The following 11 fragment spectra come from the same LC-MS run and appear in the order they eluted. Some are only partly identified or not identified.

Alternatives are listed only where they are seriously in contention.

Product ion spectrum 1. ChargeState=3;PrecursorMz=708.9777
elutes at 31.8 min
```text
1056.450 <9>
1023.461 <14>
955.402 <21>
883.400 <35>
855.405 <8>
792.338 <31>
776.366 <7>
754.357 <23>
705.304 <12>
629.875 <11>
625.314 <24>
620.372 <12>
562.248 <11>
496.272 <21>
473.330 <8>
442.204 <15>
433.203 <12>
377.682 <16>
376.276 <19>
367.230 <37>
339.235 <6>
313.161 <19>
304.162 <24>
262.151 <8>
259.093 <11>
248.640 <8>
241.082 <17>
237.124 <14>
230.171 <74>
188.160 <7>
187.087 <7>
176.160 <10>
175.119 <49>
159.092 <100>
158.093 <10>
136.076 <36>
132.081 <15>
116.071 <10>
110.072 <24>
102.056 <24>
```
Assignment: [TMT6plex]-HEEEEWTYSE[Methyl]EEER [fairly high, 85%] / something else [very low, 15%]
Modifications: a TMT 6/10/11-plex tag on the N-terminus and methylation on E10 | Molecular formula: C88[13C]4H130N21[15N]O36 | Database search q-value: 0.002 | Source protein: Titin (Ttn, A2ASS6) | Location: 10369-10382
Peak identities:
```text
1056.450 <9> y8
1023.461 <14> ?
955.402 <21> y7
883.400 <35> b5
855.405 <8> a5
792.338 <31> y6
776.366 <7> ?
754.357 <23> b4
705.304 <12> y5
629.875 <11> ?
625.314 <24> b3
620.372 <12> ?
562.248 <11> y4
496.272 <21> b2
473.330 <8> ?
442.204 <15> b5^2
433.203 <12> y3
377.682 <16> b4^2
376.276 <19> ?
367.230 <37> b1
339.235 <6> a1
313.161 <19> b3^2
304.162 <24> y2
262.151 <8> ?
259.093 <11> int. EE
248.640 <8> b2^2
241.082 <17> int. EE-18
237.124 <14> ?
230.171 <74> tag ion
188.160 <7> ?
187.087 <7> ?
176.160 <10> ?
175.119 <49> y1
159.092 <100> imm(W)
158.093 <10> y1-17
136.076 <36> imm(Y)
132.081 <15> ?
116.071 <10> ?
110.072 <24> imm(H)
102.056 <24> imm(E)
```

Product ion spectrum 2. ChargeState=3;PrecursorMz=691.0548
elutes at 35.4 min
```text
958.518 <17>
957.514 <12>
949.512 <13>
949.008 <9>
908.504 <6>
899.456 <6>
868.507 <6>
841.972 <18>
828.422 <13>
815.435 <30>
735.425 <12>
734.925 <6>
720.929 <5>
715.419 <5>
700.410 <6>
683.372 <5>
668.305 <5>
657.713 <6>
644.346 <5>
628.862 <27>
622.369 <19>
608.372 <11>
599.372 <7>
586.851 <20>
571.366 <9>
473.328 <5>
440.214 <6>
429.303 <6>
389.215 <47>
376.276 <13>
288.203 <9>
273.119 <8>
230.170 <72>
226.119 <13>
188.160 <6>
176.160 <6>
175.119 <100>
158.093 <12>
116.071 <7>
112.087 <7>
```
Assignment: [TMT6plex]-LK[Succinyl]EDK[TMT6plex]APQVDVDR [fairly high, 85%] / something else [very low, 15%]
Modifications: a TMT 6/10/11-plex tag on the N-terminus, succinylation on K2 and a TMT 6/10/11-plex tag on K5 | Molecular formula: C84[13C]8H153N21[15N]2O30 | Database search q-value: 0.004
Peak identities:
```text
958.518 <17> ?
957.514 <12> ?
949.512 <13> ?
949.008 <9> ?
908.504 <6> ?
899.456 <6> y8
868.507 <6> ?
841.972 <18> b10^2
828.422 <13> y7
815.435 <30> b4
735.425 <12> ?
734.925 <6> b8^2
720.929 <5> ?
715.419 <5> ?
700.410 <6> b3
683.372 <5> ?
668.305 <5> ?
657.713 <6> ?
644.346 <5> ?
628.862 <27> y9^2
622.369 <19> b6^2
608.372 <11> ?
599.372 <7> ?
586.851 <20> b5^2
571.366 <9> b2
473.328 <5> ?
440.214 <6> int. PQVD
429.303 <6> int. K[TMT6plex]A
389.215 <47> y3
376.276 <13> ?
288.203 <9> ?
273.119 <8> y2-17
230.170 <72> tag ion
226.119 <13> int. PQ
188.160 <6> ?
176.160 <6> ?
175.119 <100> y1
158.093 <12> y1-17
116.071 <7> ?
112.087 <7> imm(R-17)
```

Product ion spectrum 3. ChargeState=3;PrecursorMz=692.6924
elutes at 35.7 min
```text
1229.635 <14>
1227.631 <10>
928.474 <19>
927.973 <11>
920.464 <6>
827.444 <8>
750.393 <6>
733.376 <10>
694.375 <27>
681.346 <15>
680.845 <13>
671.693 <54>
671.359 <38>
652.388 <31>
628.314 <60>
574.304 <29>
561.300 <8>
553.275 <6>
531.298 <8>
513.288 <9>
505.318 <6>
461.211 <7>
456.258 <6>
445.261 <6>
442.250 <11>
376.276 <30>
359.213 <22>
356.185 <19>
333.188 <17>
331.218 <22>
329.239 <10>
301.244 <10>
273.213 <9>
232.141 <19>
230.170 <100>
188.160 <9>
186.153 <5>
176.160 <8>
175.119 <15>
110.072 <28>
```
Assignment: [TMT6plex]-EMAN[Deamidated]M[Oxidation]K[TMT6plex]EDFEK[TMT6plex] [low, 60%] / [TMT6plex]-EM[Oxidation]AN[Deamidated]MK[TMT6plex]EDFEK[TMT6plex] [very low, 35%]
These differ only in where the modification sits.
Source protein: Myosin-4 (Myh4, Q5SX39) | Location: 852-862
Peak identities for the leading candidate:
```text
1229.635 <14> ?
1227.631 <10> ?
928.474 <19> ?
927.973 <11> ?
920.464 <6> ?
827.444 <8> ?
750.393 <6> y4-17
733.376 <10> ?
694.375 <27> ?
681.346 <15> ?
680.845 <13> ?
671.693 <54> p-64^3 iso1
671.359 <38> p-64^3
652.388 <31> y3
628.314 <60> ?
574.304 <29> ?
561.300 <8> ?
553.275 <6> ?
531.298 <8> ?
513.288 <9> ?
505.318 <6> y2
461.211 <7> ?
456.258 <6> ?
445.261 <6> ?
442.250 <11> ?
376.276 <30> y1
359.213 <22> b1
356.185 <19> ?
333.188 <17> ?
331.218 <22> a1
329.239 <10> ?
301.244 <10> ?
273.213 <9> ?
232.141 <19> ?
230.170 <100> tag ion
188.160 <9> ?
186.153 <5> ?
176.160 <8> ?
175.119 <15> ?
110.072 <28> ?
```

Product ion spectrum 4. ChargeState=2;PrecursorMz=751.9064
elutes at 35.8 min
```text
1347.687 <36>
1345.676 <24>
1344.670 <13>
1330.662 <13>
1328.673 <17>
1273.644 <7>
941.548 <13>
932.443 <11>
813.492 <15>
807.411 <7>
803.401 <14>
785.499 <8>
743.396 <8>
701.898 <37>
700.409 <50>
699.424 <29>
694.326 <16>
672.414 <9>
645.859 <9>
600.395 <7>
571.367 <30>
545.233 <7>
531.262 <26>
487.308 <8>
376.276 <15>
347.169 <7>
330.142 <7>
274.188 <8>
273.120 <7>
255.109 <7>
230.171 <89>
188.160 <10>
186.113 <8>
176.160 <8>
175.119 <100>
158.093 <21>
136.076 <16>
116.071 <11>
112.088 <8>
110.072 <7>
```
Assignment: [TMT6plex]-IK[Succinyl]EIQNTGDR [fairly high, 90%]
Modifications: a TMT 6/10/11-plex tag on the N-terminus and succinylation on K2 | Molecular formula: C60[13C]4H108N17[15N]O23 | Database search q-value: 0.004 | Source protein: Plectin (Plec, Q9QXS1) | Location: 817-826
Peak identities:
```text
1347.687 <36> ?
1345.676 <24> ?
1344.670 <13> ?
1330.662 <13> ?
1328.673 <17> ?
1273.644 <7> ?
941.548 <13> b5
932.443 <11> y8
813.492 <15> b4
807.411 <7> ?
803.401 <14> y7
785.499 <8> a4
743.396 <8> p-17^2
701.898 <37> ?
700.409 <50> b3
699.424 <29> ?
694.326 <16> ?
672.414 <9> a3
645.859 <9> ?
600.395 <7> ?
571.367 <30> b2
545.233 <7> y5-17
531.262 <26> ?
487.308 <8> ?
376.276 <15> ?
347.169 <7> y3
330.142 <7> y3-17
274.188 <8> ?
273.120 <7> y2-17
255.109 <7> ?
230.171 <89> tag ion
188.160 <10> ?
186.113 <8> ?
176.160 <8> ?
175.119 <100> y1
158.093 <21> y1-17
136.076 <16> ?
116.071 <11> ?
112.088 <8> imm(R-17)
110.072 <7> ?
```

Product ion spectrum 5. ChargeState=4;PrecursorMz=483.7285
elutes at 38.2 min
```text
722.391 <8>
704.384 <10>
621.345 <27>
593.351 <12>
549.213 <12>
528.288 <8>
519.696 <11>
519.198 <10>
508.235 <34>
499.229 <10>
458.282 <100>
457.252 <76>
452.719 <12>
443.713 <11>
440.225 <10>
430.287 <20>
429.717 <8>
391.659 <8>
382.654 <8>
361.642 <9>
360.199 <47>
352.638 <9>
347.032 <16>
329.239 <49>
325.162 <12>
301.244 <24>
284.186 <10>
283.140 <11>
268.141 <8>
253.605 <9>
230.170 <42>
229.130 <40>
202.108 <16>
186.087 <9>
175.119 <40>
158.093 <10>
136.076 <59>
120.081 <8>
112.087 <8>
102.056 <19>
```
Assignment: [TMT6plex]-VEYTLGEESEAPGQR with a calcium ion in place of two protons (+37.947 Da); the site is not settled [fairly high, 90%]
Source protein: Eukaryotic translation initiation factor 4 gamma 1 (Eif4g1, Q6NZJ6) | Location: 1422-1436
Peak identities:
```text
722.391 <8> b4
704.384 <10> b4-18
621.345 <27> b3
593.351 <12> a3
549.213 <12> y10^2
528.288 <8> y5
519.696 <11> ?
519.198 <10> ?
508.235 <34> ?
499.229 <10> ?
458.282 <100> b2
457.252 <76> y4
452.719 <12> ?
443.713 <11> ?
440.225 <10> y4-17
430.287 <20> a2
429.717 <8> ?
391.659 <8> y7^2
382.654 <8> y7-18^2
361.642 <9> ?
360.199 <47> y3
352.638 <9> ?
347.032 <16> ?
329.239 <49> b1
325.162 <12> ?
301.244 <24> a1
284.186 <10> ?
283.140 <11> int. PGQ
268.141 <8> ?
253.605 <9> ?
230.170 <42> tag ion
229.130 <40> y4^2
202.108 <16> ?
186.087 <9> int. GQ
175.119 <40> y1
158.093 <10> y1-17
136.076 <59> imm(Y)
120.081 <8> ?
112.087 <8> imm(R-17)
102.056 <19> imm(E)
```

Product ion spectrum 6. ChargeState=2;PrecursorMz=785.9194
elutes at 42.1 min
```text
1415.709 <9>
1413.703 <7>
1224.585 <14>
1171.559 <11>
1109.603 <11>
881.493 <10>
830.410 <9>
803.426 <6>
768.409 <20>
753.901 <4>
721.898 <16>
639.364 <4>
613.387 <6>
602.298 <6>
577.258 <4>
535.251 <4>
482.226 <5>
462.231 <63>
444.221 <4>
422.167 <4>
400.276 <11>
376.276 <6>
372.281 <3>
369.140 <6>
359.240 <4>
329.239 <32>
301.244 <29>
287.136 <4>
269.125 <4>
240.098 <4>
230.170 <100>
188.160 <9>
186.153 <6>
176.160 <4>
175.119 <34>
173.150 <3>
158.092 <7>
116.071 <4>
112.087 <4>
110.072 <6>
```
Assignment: [TMT6plex]-VAE[Dehydrated]QELLDASER [medium, 80%] / [TMT6plex]-VAEQE[Dehydrated]LLDASER [very low, 5%]
These differ only in where the modification sits.
Source protein: Myosin-4 (Myh4, Q5SX39) | Location: 1705-1716
Peak identities for the leading candidate:
```text
1415.709 <9> ?
1413.703 <7> ?
1224.585 <14> y11-18
1171.559 <11> y10
1109.603 <11> b8
881.493 <10> b6
830.410 <9> ?
803.426 <6> y7
768.409 <20> b5
753.901 <4> ?
721.898 <16> ?
639.364 <4> b4
613.387 <6> ?
602.298 <6> ?
577.258 <4> y5
535.251 <4> ?
482.226 <5> int. E[Dehydrated]QEL
462.231 <63> y4
444.221 <4> y4-18
422.167 <4> ?
400.276 <11> b2
376.276 <6> ?
372.281 <3> a2
369.140 <6> int. E[Dehydrated]QE
359.240 <4> ?
329.239 <32> b1
301.244 <29> a1
287.136 <4> y2-17
269.125 <4> ?
240.098 <4> int. E[Dehydrated]Q
230.170 <100> tag ion
188.160 <9> ?
186.153 <6> ?
176.160 <4> ?
175.119 <34> y1
173.150 <3> ?
158.092 <7> y1-17
116.071 <4> ?
112.087 <4> imm(R-17)
110.072 <6> ?
```

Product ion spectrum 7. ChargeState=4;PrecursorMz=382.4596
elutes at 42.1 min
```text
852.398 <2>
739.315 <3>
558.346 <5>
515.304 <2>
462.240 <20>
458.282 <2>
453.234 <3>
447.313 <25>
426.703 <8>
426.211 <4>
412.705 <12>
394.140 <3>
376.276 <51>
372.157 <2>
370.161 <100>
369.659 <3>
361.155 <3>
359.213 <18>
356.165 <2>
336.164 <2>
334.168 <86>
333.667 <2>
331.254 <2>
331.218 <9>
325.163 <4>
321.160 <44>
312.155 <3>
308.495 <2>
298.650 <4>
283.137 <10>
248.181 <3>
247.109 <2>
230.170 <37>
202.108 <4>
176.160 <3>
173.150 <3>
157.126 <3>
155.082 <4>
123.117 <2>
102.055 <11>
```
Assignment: [TMT6plex]-EVGADLVEAK[TMT6plex] and a calcium ion in place of two protons (+37.947 Da), position not fixed by the fragments [fairly high, 90%]
Source protein: AMP deaminase 1 (Ampd1, Q3V1D3) | Location: 407-416
Peak identities:
```text
852.398 <2> b6
739.315 <3> b5
558.346 <5> y3-18
515.304 <2> b3
462.240 <20> y6-18^2
458.282 <2> b2
453.234 <3> ?
447.313 <25> y2
426.703 <8> ?
426.211 <4> ?
412.705 <12> ?
394.140 <3> ?
376.276 <51> y1
372.157 <2> ?
370.161 <100> ?
369.659 <3> ?
361.155 <3> ?
359.213 <18> b1
356.165 <2> ?
336.164 <2> ?
334.168 <86> ?
333.667 <2> ?
331.254 <2> ?
331.218 <9> a1
325.163 <4> ?
321.160 <44> ?
312.155 <3> ?
308.495 <2> ?
298.650 <4> ?
283.137 <10> ?
248.181 <3> ?
247.109 <2> ?
230.170 <37> tag ion
202.108 <4> ?
176.160 <3> ?
173.150 <3> ?
157.126 <3> ?
155.082 <4> ?
123.117 <2> ?
102.055 <11> imm(E)
```

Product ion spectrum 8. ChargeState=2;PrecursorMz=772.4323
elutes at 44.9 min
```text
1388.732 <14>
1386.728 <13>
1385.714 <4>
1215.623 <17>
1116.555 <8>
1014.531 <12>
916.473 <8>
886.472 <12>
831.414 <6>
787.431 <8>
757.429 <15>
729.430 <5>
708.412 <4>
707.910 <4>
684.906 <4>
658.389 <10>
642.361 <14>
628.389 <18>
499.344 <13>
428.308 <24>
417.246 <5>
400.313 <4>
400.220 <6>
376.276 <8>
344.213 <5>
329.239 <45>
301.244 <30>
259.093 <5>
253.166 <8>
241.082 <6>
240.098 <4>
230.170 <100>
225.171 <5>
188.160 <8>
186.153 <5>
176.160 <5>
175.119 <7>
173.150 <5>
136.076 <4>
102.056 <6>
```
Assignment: [TMT6plex]-VVAEEEQLRLE [high, 99%]
Modifications: a TMT 6/10/11-plex tag on the N-terminus | Molecular formula: C64[13C]4H115N16[15N]O23 | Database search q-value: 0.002 | Source protein: Ryanodine receptor 1 (Ryr1, E9PZQ0) | Location: 3373-3383
Peak identities:
```text
1388.732 <14> ?
1386.728 <13> ?
1385.714 <4> ?
1215.623 <17> y10
1116.555 <8> y9
1014.531 <12> b7
916.473 <8> y7
886.472 <12> b6
831.414 <6> ?
787.431 <8> y6
757.429 <15> b5
729.430 <5> a5
708.412 <4> ?
707.910 <4> ?
684.906 <4> ?
658.389 <10> y5
642.361 <14> b9^2
628.389 <18> b4
499.344 <13> b3
428.308 <24> b2
417.246 <5> y3
400.313 <4> a2
400.220 <6> y3-17
376.276 <8> ?
344.213 <5> ?
329.239 <45> b1
301.244 <30> a1
259.093 <5> int. EE
253.166 <8> ?
241.082 <6> int. EE-18
240.098 <4> ?
230.170 <100> tag ion
225.171 <5> ?
188.160 <8> ?
186.153 <5> ?
176.160 <5> ?
175.119 <7> ?
173.150 <5> ?
136.076 <4> ?
102.056 <6> imm(E)
```

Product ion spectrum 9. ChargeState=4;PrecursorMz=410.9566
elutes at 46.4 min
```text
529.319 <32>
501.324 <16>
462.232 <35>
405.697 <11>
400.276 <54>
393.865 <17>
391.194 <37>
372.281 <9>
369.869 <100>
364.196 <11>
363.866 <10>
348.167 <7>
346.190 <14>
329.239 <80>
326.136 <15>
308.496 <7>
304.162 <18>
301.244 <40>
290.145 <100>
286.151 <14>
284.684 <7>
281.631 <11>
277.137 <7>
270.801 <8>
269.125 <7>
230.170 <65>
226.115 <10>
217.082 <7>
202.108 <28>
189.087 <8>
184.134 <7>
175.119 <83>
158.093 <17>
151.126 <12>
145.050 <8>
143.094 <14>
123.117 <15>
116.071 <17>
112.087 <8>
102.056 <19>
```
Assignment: [TMT6plex]-IAEQELLDASER with a calcium ion in place of two protons (+37.947 Da); the site is not settled [low, 40%] / something else [low, 60%]
Peak identities:
```text
529.319 <32> ?
501.324 <16> ?
462.232 <35> y4
405.697 <11> ?
400.276 <54> ?
393.865 <17> ?
391.194 <37> y3
372.281 <9> ?
369.869 <100> ?
364.196 <11> ?
363.866 <10> ?
348.167 <7> ?
346.190 <14> ?
329.239 <80> ?
326.136 <15> ?
308.496 <7> ?
304.162 <18> y2
301.244 <40> ?
290.145 <100> ?
286.151 <14> y2-18
284.684 <7> ?
281.631 <11> ?
277.137 <7> ?
270.801 <8> ?
269.125 <7> ?
230.170 <65> tag ion
226.115 <10> ?
217.082 <7> ?
202.108 <28> ?
189.087 <8> ?
184.134 <7> ?
175.119 <83> y1
158.093 <17> y1-17
151.126 <12> ?
145.050 <8> ?
143.094 <14> ?
123.117 <15> ?
116.071 <17> ?
112.087 <8> imm(R-17)
102.056 <19> imm(E)
```

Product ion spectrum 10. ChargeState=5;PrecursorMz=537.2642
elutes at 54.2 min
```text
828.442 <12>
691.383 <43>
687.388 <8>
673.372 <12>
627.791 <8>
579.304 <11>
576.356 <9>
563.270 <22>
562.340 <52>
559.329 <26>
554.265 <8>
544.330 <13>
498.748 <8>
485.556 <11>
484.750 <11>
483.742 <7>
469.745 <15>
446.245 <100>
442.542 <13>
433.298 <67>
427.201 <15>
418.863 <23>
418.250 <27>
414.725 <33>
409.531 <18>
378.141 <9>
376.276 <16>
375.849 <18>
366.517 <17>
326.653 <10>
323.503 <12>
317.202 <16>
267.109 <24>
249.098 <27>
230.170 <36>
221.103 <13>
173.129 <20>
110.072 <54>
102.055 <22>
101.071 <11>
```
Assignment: [TMT6plex]-SELQASLEEAEASLEHEEGK[TMT6plex] with a potassium ion in place of a proton (+37.956 Da) (unlocalised) [fairly high, 90%]
Source protein: Myosin-4 (Myh4, Q5SX39) | Location: 1542-1561
Peak identities:
```text
828.442 <12> y5
691.383 <43> y4
687.388 <8> b4
673.372 <12> y4-18
627.791 <8> ?
579.304 <11> y8^2
576.356 <9> ?
563.270 <22> ?
562.340 <52> y3
559.329 <26> b3
554.265 <8> ?
544.330 <13> y3-18
498.748 <8> ?
485.556 <11> ?
484.750 <11> ?
483.742 <7> ?
469.745 <15> ?
446.245 <100> b2
442.542 <13> ?
433.298 <67> y2
427.201 <15> ?
418.863 <23> ?
418.250 <27> a2
414.725 <33> y5^2
409.531 <18> ?
378.141 <9> ?
376.276 <16> y1
375.849 <18> ?
366.517 <17> ?
326.653 <10> ?
323.503 <12> ?
317.202 <16> b1
267.109 <24> int. EH
249.098 <27> int. EH-18
230.170 <36> tag ion
221.103 <13> ?
173.129 <20> ?
110.072 <54> imm(H)
102.055 <22> imm(E)
101.071 <11> imm(Q)
```

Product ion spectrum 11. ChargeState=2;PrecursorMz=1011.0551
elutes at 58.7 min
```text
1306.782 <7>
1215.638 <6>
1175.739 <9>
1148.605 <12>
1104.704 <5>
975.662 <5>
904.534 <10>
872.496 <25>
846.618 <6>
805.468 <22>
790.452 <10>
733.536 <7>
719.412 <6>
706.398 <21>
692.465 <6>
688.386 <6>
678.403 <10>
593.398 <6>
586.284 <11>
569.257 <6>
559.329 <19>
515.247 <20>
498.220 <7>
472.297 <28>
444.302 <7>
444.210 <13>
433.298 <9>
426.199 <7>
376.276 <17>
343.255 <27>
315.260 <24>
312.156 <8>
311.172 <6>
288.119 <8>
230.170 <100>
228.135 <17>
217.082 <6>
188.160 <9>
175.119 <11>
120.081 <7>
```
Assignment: [TMT6plex]-IESFVVEDIVSGVQNR at M+1 [high, 99%]
Modifications: a TMT 6/10/11-plex tag on the N-terminus | Molecular formula: C86[13C]4H147N22[15N]O29 | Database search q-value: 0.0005 | Source protein: Antiviral innate immune response receptor RIG-I (Rigi, Q6Q899) | Location: 890-905
Peak identities:
```text
1306.782 <7> ?
1215.638 <6> y11
1175.739 <9> ?
1148.605 <12> b8
1104.704 <5> ?
975.662 <5> ?
904.534 <10> b6
872.496 <25> y8
846.618 <6> ?
805.468 <22> b5
790.452 <10> ?
733.536 <7> ?
719.412 <6> ?
706.398 <21> b4
692.465 <6> ?
688.386 <6> b4-18
678.403 <10> a4
593.398 <6> ?
586.284 <11> ?
569.257 <6> ?
559.329 <19> b3
515.247 <20> ?
498.220 <7> ?
472.297 <28> b2
444.302 <7> a2
444.210 <13> ?
433.298 <9> ?
426.199 <7> ?
376.276 <17> ?
343.255 <27> b1
315.260 <24> a1
312.156 <8> ?
311.172 <6> ?
288.119 <8> ?
230.170 <100> tag ion
228.135 <17> int. VQ
217.082 <6> int. ES
188.160 <9> ?
175.119 <11> y1
120.081 <7> imm(F)
```

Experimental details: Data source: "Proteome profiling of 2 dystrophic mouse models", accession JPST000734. Organism: Mus musculus. Recorded for this sample: strain: C57BL/6 background; material: tibialis anterior muscle; health: mixed: healthy and Duchenne muscular dystrophy models; multiplexed genotypes: wild type, mdx, mdx52 (3 mice each); fraction: IEF fraction 24. The enzyme used for digestion was trypsin. Setup: Q Exactive, HCD.